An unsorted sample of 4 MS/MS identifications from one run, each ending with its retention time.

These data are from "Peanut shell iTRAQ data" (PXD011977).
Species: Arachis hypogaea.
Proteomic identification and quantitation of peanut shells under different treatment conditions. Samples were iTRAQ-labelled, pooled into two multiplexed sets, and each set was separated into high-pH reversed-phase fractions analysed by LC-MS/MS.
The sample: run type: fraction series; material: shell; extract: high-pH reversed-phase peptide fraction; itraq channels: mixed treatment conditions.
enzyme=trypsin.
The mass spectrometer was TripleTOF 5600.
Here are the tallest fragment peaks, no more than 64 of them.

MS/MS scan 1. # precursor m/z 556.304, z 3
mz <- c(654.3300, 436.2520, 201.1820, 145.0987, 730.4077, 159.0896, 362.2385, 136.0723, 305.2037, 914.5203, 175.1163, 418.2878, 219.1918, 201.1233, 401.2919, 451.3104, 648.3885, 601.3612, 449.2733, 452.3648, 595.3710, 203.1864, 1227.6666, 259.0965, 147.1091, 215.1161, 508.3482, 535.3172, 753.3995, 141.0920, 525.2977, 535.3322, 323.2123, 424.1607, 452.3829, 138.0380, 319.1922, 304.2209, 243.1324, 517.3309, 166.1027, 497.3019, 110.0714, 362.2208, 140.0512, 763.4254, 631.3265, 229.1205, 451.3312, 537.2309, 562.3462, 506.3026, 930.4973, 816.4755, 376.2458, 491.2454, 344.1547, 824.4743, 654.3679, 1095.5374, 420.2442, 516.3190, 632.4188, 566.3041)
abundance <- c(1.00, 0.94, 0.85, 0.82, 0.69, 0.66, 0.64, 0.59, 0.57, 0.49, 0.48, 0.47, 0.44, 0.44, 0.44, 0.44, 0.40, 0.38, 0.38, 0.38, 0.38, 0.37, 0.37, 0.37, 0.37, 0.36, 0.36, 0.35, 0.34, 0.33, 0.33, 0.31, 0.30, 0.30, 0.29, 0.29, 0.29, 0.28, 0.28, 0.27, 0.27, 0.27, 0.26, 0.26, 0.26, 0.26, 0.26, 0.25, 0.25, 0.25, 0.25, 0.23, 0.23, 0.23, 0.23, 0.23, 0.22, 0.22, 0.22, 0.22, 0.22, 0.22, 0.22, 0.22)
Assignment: [iTRAQ8plex]-GYEVAIVDN[Deamidated]LIR
Match confidence: 98%
Marked peaks: 175.12 y1, 362.24 b1, 401.29 y3, 449.27 y8-NH3 2+, 497.30 a2, 516.32 y4, 525.30 b2, 631.33 y5, 654.33 b3, 730.41 y6, 753.40 b4, 824.47 b5, 914.52 y8
Elution time: 38.2 minutes

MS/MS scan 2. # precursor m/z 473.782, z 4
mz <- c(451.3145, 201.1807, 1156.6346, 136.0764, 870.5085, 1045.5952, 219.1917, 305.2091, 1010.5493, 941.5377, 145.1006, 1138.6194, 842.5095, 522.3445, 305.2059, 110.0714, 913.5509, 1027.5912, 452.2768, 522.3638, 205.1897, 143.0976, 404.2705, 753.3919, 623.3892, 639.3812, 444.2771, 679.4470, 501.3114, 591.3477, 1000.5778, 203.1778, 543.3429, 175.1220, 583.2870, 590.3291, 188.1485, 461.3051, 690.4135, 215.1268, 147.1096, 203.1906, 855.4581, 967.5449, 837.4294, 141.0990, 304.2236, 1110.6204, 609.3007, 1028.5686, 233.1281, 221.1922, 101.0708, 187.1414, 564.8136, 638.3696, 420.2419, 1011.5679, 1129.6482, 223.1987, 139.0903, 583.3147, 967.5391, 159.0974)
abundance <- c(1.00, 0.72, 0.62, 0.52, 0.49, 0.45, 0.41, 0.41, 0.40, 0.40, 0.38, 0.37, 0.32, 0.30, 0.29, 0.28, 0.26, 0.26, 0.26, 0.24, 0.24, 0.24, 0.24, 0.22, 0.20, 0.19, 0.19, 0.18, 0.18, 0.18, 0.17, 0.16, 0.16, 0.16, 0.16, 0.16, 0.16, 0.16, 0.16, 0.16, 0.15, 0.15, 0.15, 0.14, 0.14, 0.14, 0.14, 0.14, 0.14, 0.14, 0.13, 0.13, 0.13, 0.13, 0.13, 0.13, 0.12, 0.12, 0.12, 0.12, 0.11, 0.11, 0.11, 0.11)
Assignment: [iTRAQ8plex]-RVFYASQLTAK[iTRAQ8plex]
Match confidence: 99%
Marked peaks: 101.07 imm(Q), 136.08 imm(Y), 305.21 whole tag, 451.31 y1, 461.31 b1, 522.36 y2, 543.34 b2-NH3, 623.39 y3, 679.45 a3, 690.41 b3-NH3, 842.51 a4, 870.51 b4, 913.55 a5, 941.54 b5, 1000.58 a6, 1010.55 b6-H2O, 1011.57 b6-NH3, 1028.57 b6, 1138.62 b7-H2O, 1156.63 b7
Elution time: 16.1 minutes

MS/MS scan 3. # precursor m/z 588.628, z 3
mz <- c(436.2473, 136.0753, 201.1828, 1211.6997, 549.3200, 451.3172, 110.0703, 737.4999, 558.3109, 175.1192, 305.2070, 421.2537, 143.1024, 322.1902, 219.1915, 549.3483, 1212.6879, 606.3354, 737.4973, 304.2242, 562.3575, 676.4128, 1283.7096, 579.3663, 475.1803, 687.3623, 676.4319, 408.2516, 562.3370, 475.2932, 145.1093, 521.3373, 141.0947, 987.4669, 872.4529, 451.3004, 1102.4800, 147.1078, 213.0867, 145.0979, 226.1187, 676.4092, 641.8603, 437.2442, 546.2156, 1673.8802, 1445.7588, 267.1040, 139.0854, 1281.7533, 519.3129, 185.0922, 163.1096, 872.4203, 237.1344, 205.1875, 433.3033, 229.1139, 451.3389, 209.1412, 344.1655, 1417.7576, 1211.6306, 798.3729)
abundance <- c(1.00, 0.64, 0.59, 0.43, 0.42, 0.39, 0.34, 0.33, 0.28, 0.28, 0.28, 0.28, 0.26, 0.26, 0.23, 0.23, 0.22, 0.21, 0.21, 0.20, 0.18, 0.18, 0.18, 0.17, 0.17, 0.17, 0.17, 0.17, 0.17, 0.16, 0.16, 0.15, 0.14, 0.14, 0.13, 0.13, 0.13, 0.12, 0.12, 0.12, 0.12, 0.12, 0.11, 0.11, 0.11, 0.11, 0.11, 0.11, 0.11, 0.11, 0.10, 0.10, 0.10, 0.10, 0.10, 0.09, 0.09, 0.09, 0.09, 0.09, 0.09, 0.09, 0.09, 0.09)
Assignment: [iTRAQ8plex]-MLLDN[Deamidated]GQEHVFR
Match confidence: 98%
Marked peaks: 110.07 imm(H), 175.12 y1, 322.19 y2, 408.25 a1, 421.25 y3, 436.25 b1, 437.24 b1 13C, 521.34 a2, 549.35 b2, 558.31 y4, 687.36 y5, 798.37 y6-NH3, 872.45 y7, 987.47 y8, 1102.48 y9
Elution time: 21.7 minutes

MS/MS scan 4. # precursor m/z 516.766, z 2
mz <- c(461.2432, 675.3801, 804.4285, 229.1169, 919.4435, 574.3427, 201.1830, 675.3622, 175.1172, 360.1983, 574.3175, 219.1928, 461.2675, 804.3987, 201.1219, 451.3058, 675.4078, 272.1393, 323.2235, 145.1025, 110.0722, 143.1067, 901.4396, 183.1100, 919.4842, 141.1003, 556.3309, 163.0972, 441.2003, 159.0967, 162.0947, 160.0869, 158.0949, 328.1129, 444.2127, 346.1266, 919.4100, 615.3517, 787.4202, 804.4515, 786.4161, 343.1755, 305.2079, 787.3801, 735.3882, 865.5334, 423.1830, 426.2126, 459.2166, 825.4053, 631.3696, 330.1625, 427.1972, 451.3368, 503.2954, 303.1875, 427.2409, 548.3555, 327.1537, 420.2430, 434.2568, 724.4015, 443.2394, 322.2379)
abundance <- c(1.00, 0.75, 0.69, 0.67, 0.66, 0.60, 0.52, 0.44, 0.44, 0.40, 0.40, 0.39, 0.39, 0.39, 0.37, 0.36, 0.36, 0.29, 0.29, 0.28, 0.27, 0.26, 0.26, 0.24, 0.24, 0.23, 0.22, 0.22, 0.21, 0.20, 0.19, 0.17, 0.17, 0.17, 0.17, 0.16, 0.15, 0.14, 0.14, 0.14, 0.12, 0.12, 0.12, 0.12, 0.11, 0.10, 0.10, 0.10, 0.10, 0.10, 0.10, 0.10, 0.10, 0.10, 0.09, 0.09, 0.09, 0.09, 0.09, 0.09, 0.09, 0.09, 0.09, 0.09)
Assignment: LDETLTANR
Match confidence: 99%
Marked peaks: 158.09 y1-NH3, 175.12 y1, 201.12 a2, 229.12 b2, 272.14 y2-NH3, 328.11 internal-DET-H2O, 330.16 a3, 343.18 y3-NH3, 346.13 internal-DET, 360.20 y3, 441.20 b4-H2O, 443.24 y4-H2O, 444.21 y4-NH3, 459.22 b4, 461.24 y4, 556.33 y5-H2O, 574.34 y5, 675.38 y6, 786.42 y7-H2O, 787.38 y7-NH3, 804.43 y7, 901.44 y8-H2O, 919.44 y8
Elution time: 6.5 minutes